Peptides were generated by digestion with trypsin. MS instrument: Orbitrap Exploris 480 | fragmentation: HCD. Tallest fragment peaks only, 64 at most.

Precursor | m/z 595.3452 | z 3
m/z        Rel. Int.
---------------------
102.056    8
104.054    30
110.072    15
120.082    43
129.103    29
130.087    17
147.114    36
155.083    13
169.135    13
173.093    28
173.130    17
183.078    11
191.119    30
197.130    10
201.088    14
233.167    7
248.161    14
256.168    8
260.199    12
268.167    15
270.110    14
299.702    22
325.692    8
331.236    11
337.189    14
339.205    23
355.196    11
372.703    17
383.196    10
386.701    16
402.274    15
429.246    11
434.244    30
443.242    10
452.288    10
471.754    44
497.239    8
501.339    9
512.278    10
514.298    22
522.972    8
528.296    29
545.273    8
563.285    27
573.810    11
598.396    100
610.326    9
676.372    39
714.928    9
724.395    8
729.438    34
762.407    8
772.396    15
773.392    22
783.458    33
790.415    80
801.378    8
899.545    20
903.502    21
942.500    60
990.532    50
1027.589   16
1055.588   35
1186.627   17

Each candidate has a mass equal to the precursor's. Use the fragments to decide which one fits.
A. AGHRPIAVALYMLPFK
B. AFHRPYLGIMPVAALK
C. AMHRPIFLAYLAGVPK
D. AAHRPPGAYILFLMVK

Final answer: B, AFHRPYLGIMPVAALK. b and y ions matched to peaks: 1 for A, 20 for B, 1 for C and 1 for D.

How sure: 0.99
Assigned peaks: y6 = 598.396 | b8 = 942.500 | b8 2+ = 471.754 | F immonium = 120.082 | y1 = 147.114 | b9 = 1055.588 | y7 = 729.438 | y14 2+ = 783.458 | a2 = 191.119 | M immonium = 104.054 | b9 2+ = 528.296 | y1-H2O = 129.103 | internal-PVAA = 339.205 | y6 2+ = 299.702 | y9 = 899.545 | y1-NH3 = 130.087 | b10 = 1186.627 | b6 2+ = 386.701 | a9 = 1027.589 | H immonium = 110.072 | internal-PVA = 268.167 | y4 = 402.274 | b6 = 772.396 | internal-PV-CO = 169.135 | y2 = 260.199 | y3 = 331.236 | b4 = 512.278 | internal-PV = 197.130 | internal-PVAAL = 452.288 | b7 2+ = 443.242 | y13 2+ = 714.928 | y5 = 501.339 | internal-AAL = 256.168
Another precursor seems to contribute: EASLNLEWTK (2+), giving b2 = 201.088 | y2 = 248.161 | y3 = 434.244 | y4 = 563.285 | y5 = 676.372 | y6 = 790.415 | y7 = 903.502 | y8 = 990.532